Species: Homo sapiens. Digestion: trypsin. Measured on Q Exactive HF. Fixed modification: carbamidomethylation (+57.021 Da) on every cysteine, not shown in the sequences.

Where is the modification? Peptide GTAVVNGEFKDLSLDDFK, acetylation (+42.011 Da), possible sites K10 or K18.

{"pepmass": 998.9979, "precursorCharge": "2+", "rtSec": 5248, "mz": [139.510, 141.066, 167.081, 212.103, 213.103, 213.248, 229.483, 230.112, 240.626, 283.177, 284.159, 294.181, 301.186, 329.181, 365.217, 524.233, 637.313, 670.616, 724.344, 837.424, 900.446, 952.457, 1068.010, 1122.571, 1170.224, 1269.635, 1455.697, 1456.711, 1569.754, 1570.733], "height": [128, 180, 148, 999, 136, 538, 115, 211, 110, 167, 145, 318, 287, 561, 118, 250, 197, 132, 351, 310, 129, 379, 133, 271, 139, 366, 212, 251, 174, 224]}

Modification at K10 explains y2 at 294.181, y6 at 724.344 and y8 at 952.457; modification at K18 does not. The location is K10: GTAVVNGEFK(+42.01)DLSLDDFK.

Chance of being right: 99%
Annotation:
212.103 b3-H2O
329.181 b4
952.457 y8
1269.635 y10
724.344 y6
294.181 y2
837.424 y7
301.186 a4
1122.571 y9
1456.711 b14-NH3
524.233 y4
1455.697 y12
230.112 b3
637.313 y5
141.066 b2-H2O
1569.754 y13